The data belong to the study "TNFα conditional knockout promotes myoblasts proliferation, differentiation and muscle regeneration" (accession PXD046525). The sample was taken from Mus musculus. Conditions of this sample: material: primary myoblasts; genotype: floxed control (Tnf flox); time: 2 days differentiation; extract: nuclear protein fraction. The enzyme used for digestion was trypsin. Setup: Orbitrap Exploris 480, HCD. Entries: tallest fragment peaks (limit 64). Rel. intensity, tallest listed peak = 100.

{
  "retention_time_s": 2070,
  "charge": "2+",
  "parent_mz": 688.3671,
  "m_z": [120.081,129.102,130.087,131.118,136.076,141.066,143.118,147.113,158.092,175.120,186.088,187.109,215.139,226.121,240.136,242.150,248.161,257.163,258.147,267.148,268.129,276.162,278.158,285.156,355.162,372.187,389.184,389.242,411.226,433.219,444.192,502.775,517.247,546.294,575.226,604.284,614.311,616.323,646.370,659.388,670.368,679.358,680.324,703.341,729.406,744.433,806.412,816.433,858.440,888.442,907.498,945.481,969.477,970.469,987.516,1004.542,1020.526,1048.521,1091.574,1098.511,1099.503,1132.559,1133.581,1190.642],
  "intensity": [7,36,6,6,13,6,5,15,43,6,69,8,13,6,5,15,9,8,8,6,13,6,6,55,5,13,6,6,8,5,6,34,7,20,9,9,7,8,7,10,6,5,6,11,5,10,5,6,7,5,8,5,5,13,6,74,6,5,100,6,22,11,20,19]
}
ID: NAVSPYQQVIEK, 99%
Formula: C61H98N16O20
Mass error: +3.9 ppm
Explained intensity: 67%
Bonds covered: 7 of 11
From protein: Eukaryotic translation initiation factor 3 subunit E (Eif3e, P60229)
Taxon: Mus musculus
Precursor neutral mass: 1374.720 Da
Peak annotations: 147.113 is y1 | 389.242 is y3 | 744.433 is y6 | 907.498 is y7 | 1004.542 is y8 | 502.775 is y8^2+ | 1091.574 is y9 | 546.294 is y9^2+ | 1190.642 is y10 | 186.088 is b2 | 285.156 is b3 | 372.187 is b4 | 129.102 is y1-H2O | 130.087 is y1-NH3 | 258.147 is y2-H2O | 987.516 is y8-NH3 | 267.148 is b3-H2O | 268.129 is b3-NH3 | 355.162 is b4-NH3 | 969.477 is b9-H2O | 970.469 is b9-NH3 | 158.092 is a2 | 257.163 is a3 | 679.358 is precursor-H2O^2+ | 187.109 is internal-VS | 389.184 is internal-PYQ | 136.076 is imm Y